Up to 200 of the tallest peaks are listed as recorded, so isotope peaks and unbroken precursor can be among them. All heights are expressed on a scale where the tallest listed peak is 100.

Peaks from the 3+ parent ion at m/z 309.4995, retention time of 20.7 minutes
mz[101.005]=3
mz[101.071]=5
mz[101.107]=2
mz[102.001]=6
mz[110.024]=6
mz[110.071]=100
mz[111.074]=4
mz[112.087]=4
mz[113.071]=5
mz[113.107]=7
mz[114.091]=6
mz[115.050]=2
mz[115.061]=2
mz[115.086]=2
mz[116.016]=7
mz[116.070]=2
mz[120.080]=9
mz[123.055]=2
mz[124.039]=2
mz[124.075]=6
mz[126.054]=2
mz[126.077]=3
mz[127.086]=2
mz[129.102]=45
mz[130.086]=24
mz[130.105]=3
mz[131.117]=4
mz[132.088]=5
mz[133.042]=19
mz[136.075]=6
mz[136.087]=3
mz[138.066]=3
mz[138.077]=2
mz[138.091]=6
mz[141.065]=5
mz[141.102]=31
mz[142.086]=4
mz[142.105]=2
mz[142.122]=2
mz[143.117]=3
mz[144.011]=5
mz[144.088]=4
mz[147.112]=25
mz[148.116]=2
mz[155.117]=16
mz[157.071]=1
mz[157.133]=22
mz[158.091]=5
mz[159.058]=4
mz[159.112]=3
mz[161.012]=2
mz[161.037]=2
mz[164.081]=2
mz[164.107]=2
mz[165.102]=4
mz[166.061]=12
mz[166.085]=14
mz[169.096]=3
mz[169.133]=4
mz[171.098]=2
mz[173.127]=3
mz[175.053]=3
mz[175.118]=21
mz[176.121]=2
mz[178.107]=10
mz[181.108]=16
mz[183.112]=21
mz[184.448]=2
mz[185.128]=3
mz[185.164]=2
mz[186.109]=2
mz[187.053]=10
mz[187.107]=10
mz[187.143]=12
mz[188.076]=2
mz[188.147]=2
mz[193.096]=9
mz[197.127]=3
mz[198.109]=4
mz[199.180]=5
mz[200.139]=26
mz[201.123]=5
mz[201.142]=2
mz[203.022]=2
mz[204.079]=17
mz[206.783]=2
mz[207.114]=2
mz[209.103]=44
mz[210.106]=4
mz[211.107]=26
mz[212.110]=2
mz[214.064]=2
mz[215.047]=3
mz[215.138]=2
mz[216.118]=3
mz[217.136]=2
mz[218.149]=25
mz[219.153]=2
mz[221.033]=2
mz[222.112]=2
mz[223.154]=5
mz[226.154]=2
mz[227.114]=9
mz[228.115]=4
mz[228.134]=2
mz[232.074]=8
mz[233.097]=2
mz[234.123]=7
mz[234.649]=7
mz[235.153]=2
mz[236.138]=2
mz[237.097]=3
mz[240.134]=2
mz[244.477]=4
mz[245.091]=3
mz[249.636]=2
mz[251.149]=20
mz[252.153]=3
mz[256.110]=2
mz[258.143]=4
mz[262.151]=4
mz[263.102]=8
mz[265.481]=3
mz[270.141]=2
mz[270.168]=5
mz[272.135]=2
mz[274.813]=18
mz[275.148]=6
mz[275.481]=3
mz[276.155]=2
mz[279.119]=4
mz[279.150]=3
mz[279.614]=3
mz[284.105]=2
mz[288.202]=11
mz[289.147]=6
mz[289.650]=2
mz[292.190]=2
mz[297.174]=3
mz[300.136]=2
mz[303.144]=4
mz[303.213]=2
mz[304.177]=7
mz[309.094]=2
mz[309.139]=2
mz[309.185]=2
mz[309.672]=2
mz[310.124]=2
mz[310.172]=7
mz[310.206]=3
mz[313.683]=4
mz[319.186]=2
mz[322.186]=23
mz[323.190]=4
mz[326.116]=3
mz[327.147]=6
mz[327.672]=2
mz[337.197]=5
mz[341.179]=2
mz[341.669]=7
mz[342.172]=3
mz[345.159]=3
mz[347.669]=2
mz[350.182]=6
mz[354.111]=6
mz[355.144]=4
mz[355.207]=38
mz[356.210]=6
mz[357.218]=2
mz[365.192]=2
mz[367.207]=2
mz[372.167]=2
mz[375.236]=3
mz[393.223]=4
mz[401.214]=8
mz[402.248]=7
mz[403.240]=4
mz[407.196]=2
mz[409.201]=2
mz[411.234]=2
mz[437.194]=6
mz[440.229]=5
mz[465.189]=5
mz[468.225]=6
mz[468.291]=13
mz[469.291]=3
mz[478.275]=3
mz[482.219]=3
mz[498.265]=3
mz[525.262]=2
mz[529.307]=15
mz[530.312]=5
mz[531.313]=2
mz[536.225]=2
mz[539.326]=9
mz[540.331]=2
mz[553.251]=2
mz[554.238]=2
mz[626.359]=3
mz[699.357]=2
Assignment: NLC(+57.02)AIHAK
Posterior probability: 0.99
Also possible: none
Modifications: carbamidomethylation on C3; Elemental formula: C39H67N13O11S; Monoisotopic mass: 925.4804 Da; Matched intensity: 37%
Annotation:
101.107,K immonium
110.071,H immonium
111.074,H immonium 13C
129.102,y1-18
130.086,y1-17
130.105,y1-18 13C
133.042,C(cam) immonium
147.112,y1
148.116,y1 13C
178.107,y3^2
200.139,a2
201.123,y2-17
201.142,a2 13C
211.107,b2-17
212.110,b2-17 13C
218.149,y2
219.153,y2 13C
228.134,b2
234.649,y4^2
235.153,y4^2 13C
270.168,y5^2
322.186,int. AIH
323.190,int. AIH 13C
337.197,y3-18
341.669,y6-17^2
342.172,y6-17^2 13C
345.159,int. LC(+57.02)A
350.182,y6^2
355.207,y3
356.210,y3 13C
393.223,int. AIHA
468.291,y4
469.291,y4 13C
482.219,int. C(+57.02)AIH
539.326,y5
540.331,y5 13C
699.357,y6

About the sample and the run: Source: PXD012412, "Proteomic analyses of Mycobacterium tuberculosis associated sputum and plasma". Organisms in this study: Mycobacterium tuberculosis and Homo sapiens. Sample details: extract: FASP tryptic digest. Cleaved with trypsin. The mass spectrometer used was Q Exactive, with HCD as the fragmentation method.